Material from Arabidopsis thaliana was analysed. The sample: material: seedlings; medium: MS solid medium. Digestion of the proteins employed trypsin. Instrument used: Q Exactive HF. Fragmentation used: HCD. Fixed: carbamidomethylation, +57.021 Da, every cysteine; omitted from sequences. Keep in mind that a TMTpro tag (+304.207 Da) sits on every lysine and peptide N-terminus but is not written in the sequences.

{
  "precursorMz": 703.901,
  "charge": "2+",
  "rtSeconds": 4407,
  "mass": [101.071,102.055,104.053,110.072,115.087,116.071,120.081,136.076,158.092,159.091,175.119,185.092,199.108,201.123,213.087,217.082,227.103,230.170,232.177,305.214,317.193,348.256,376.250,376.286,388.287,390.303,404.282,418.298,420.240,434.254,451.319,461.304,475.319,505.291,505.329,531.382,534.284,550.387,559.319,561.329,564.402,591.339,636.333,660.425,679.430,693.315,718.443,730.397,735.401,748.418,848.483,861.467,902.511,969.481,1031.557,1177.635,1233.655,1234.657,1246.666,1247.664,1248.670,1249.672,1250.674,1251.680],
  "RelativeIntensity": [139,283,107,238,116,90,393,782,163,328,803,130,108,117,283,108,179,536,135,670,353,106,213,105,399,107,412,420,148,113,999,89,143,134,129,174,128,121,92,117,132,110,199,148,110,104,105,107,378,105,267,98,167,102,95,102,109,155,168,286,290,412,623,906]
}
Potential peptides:
1. AEMVILEAAR, probability 99%
PTMs: only the fixed ones
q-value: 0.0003
Protein: Coatomer subunit gamma (At4g34450, Q0WW26)
Position in protein: 268-277
Observed mass: 1405.787 Da
Order taken from the database: L6-E7
Fragment matches:
ion	m/z
y1	175.119
y3	317.193
y5	559.319
y8	902.511
y9	1031.557
b1	376.250
b2	505.291
b3	636.333
b4	735.401
b5	848.483
y1-NH3	158.092
a1	348.256
Imm-E	102.055
Imm-M	104.053
whole tag	305.214